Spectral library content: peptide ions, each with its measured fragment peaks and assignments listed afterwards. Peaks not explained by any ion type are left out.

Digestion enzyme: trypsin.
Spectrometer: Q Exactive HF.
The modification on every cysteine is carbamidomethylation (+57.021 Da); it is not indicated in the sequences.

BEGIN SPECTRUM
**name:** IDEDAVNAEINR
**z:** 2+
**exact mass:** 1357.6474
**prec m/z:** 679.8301
Product m/z  INTENSITY    annotation
======================================
102.055      133          imm(E)
175.118      370          y1
201.123      344          a2
229.118      511          b2
289.161      107          y2
316.113      102          int. EDA
358.159      91           b3
360.102      233          int. DED
402.248      155          y3
431.139      319          int. DEDA
473.185      113          b4
531.291      204          y4
602.325      321          y5
699.341      102          y6-NH3
716.367      1000         y6
815.435      580          y7
886.474      402          y8
1001.498     308          y9
1130.542     261          y10
1245.570     233          y11
END SPECTRUM
Certainty: 99%

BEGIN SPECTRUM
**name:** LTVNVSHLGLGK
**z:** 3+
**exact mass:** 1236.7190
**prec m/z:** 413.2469
Product m/z  INTENSITY    annotation
======================================
86.097       1000         imm(L/I)
110.072      61           imm(H)
129.102      121          y1-H2O
130.086      64           y1-NH3
143.118      66           int. LG-CO
147.113      107          y1
171.112      79           int. LG
173.128      318          int. TV-CO
183.113      44           int. TV-H2O
186.123      82           y2-H2O
187.143      104          a2
197.128      52           b2-H2O
201.123      89           int. TV
204.134      95           y2
214.118      71           int. VN
215.138      48           b2
296.197      26           b3-H2O
374.240      49           y4
462.766      24           y9 2+
487.325      55           y5
512.299      17           y10 2+
810.480      52           y8
924.525      86           y9
END SPECTRUM
Certainty: 99%